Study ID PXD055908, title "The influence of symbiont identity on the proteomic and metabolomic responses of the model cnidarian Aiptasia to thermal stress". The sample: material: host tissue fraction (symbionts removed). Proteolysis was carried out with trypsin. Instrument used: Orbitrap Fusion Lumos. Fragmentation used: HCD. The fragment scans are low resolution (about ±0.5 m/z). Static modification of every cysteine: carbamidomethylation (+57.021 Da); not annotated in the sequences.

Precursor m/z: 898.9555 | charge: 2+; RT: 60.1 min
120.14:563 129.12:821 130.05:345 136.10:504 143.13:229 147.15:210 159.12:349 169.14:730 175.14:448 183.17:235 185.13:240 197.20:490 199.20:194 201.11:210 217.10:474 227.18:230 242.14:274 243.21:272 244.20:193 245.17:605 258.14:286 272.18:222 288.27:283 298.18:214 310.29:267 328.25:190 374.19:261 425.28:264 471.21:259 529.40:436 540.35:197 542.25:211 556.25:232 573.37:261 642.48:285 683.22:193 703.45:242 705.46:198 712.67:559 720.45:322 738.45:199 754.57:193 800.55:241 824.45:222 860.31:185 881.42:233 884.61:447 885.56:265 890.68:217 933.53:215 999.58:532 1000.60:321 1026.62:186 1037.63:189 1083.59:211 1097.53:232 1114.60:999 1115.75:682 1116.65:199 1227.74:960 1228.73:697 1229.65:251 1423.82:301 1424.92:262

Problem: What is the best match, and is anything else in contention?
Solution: DEEPVLDDNQIQLIR [99%]

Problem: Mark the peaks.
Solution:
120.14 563 ?
129.12 821 ?
130.05 345 ?
136.10 504 ?
143.13 229 ?
147.15 210 ?
159.12 349 ?
169.14 730 ?
175.14 448 y1
183.17 235 ?
185.13 240 ?
197.20 490 ?
199.20 194 ?
201.11 210 ?
217.10 474 a2
227.18 230 b2-H2O
242.14 274 ?
243.21 272 ?
244.20 193 ?
245.17 605 b2
258.14 286 ?
272.18 222 ?
288.27 283 y2
298.18 214 ?
310.29 267 ?
328.25 190 ?
374.19 261 b3
425.28 264 ?
471.21 259 b4
529.40 436 y4
540.35 197 ?
542.25 211 a5
556.25 232 ?
573.37 261 ?
642.48 285 y5
683.22 193 ?
703.45 242 y12-H2O++
705.46 198 ?
712.67 559 y12++
720.45 322 ?
738.45 199 ?
754.57 193 ?
800.55 241 ?
824.45 222 ?
860.31 185 ?
881.42 233 ?
884.61 447 y7
885.56 265 y7 M+1
890.68 217 ?
933.53 215 ?
999.58 532 y8
1000.60 321 y8 M+1
1026.62 186 ?
1037.63 189 ?
1083.59 211 ?
1097.53 232 ?
1114.60 999 y9
1115.75 682 y9 M+1
1116.65 199 ?
1227.74 960 y10
1228.73 697 y10 M+1
1229.65 251 ?
1423.82 301 y12
1424.92 262 y12 M+1